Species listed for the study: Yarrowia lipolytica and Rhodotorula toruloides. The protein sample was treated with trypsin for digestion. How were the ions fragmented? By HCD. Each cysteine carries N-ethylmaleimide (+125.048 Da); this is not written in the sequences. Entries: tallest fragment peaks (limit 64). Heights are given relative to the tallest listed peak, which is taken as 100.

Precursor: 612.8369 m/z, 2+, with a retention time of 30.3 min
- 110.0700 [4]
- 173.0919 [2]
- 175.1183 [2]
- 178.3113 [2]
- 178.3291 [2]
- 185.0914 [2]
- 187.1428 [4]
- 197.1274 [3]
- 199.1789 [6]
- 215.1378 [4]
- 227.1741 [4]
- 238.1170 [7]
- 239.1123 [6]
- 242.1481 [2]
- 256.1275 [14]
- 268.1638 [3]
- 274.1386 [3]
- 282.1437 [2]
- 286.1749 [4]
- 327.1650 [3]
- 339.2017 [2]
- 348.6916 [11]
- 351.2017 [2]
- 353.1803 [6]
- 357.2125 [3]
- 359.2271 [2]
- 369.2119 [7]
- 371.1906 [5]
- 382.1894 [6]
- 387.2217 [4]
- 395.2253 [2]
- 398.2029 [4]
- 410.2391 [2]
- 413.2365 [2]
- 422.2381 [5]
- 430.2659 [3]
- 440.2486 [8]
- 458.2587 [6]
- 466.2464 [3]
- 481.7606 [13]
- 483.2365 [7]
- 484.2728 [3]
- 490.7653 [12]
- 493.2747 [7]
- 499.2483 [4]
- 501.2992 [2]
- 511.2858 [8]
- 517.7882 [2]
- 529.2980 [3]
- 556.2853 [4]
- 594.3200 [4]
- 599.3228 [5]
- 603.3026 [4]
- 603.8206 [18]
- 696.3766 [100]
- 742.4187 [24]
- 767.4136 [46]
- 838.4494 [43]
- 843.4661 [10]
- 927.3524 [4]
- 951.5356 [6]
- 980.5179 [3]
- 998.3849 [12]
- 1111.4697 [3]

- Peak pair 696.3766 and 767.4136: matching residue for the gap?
  The two peaks differ by 71.0370; this matches alanine (A), residue mass 71.0371.

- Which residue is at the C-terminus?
  Arginine, written R.

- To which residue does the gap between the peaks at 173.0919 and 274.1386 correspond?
  The match is threonine (T): gap 101.0467, residue mass 101.0477.

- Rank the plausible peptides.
  ATTLAAPPQAQR
Reliability: 99%
Runners-up: n/a

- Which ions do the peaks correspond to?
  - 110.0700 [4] unassigned
- 173.0919 [2] b2
- 175.1183 [2] y1
- 178.3113 [2] unassigned
- 178.3291 [2] unassigned
- 185.0914 [2] unassigned
- 187.1428 [4] int TL-CO
- 197.1274 [3] int TL-H2O
- 199.1789 [6] unassigned
- 215.1378 [4] int TL
- 227.1741 [4] unassigned
- 238.1170 [7] unassigned
- 239.1123 [6] unassigned
- 242.1481 [2] unassigned
- 256.1275 [14] b3-H2O
- 268.1638 [3] int TLA-H2O
- 274.1386 [3] b3
- 282.1437 [2] unassigned
- 286.1749 [4] int TLA
- 327.1650 [3] unassigned
- 339.2017 [2] unassigned
- 348.6916 [11] y6++
- 351.2017 [2] unassigned
- 353.1803 [6] unassigned
- 357.2125 [3] int TLAA
- 359.2271 [2] a4
- 369.2119 [7] b4-H2O
- 371.1906 [5] unassigned
- 382.1894 [6] unassigned
- 387.2217 [4] b4
- 395.2253 [2] unassigned
- 398.2029 [4] unassigned
- 410.2391 [2] unassigned
- 413.2365 [2] unassigned
- 422.2381 [5] unassigned
- 430.2659 [3] a5
- 440.2486 [8] b5-H2O
- 458.2587 [6] b5
- 466.2464 [3] unassigned
- 481.7606 [13] unassigned
- 483.2365 [7] unassigned
- 484.2728 [3] unassigned
- 490.7653 [12] unassigned
- 493.2747 [7] unassigned
- 499.2483 [4] unassigned
- 501.2992 [2] a6
- 511.2858 [8] b6-H2O
- 517.7882 [2] y10-H2O++
- 529.2980 [3] b6
- 556.2853 [4] unassigned
- 594.3200 [4] unassigned
- 599.3228 [5] y5
- 603.3026 [4] unassigned
- 603.8206 [18] unassigned
- 696.3766 [100] y6
- 742.4187 [24] unassigned
- 767.4136 [46] y7
- 838.4494 [43] y8
- 843.4661 [10] unassigned
- 927.3524 [4] unassigned
- 951.5356 [6] y9
- 980.5179 [3] unassigned
- 998.3849 [12] unassigned
- 1111.4697 [3] unassigned